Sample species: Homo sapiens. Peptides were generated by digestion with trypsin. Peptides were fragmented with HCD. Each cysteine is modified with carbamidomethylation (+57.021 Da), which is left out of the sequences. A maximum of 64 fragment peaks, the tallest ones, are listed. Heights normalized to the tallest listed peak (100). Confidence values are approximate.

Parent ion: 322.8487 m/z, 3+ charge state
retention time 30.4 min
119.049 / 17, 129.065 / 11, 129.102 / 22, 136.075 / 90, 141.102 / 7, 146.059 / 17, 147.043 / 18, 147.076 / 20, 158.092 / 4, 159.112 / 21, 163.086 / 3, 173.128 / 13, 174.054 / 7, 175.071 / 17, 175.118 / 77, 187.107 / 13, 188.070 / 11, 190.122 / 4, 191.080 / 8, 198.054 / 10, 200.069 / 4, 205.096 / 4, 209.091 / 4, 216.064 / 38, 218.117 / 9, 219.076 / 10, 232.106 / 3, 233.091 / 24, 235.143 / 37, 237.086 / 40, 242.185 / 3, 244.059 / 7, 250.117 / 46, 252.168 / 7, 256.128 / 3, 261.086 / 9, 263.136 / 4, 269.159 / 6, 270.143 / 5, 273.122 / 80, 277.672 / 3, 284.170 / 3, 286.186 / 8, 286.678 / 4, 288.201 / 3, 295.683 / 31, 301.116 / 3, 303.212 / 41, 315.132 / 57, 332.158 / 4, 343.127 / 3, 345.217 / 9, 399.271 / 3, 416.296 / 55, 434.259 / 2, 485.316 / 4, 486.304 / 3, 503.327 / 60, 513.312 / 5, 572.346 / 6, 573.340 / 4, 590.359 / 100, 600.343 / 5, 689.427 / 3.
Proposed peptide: NYVSSLKR, 0.99
Modifications: none
Formula: C42H71N13O13
Matched intensity: 59%
Bonds covered: 6 of 7
Protein match: Chondroitin sulfate N-acetylgalactosaminyltransferase 1 (CSGALNACT1, Q8TDX6)
Protein positions: 70-77
Species: Homo sapiens
Measured neutral mass: 965.524 Da
Order not shown by the fragments: N1-Y2
Peak annotations: 590.359 -> y5, 136.075 -> imm. Y, 175.118 -> y1, 503.327 -> y4, 416.296 -> y3, 250.117 -> a2, 303.212 -> y2, 235.143 -> YV-CO internal, 295.683 -> y5(2+), 159.112 -> VS-CO internal, 147.076 -> SS-CO internal, 175.071 -> SS internal, 187.107 -> VS internal, 345.217 -> y6(2+), 261.086 -> b2-NH3, 286.186 -> y2-NH3, 252.168 -> y4(2+), 572.346 -> y5-H2O, 158.092 -> y1-NH3, 263.136 -> YV internal, 286.678 -> y5-H2O(2+), 485.316 -> y4-H2O, 689.427 -> y6, 242.185 -> LK internal, 486.304 -> y4-NH3, 399.271 -> y3-NH3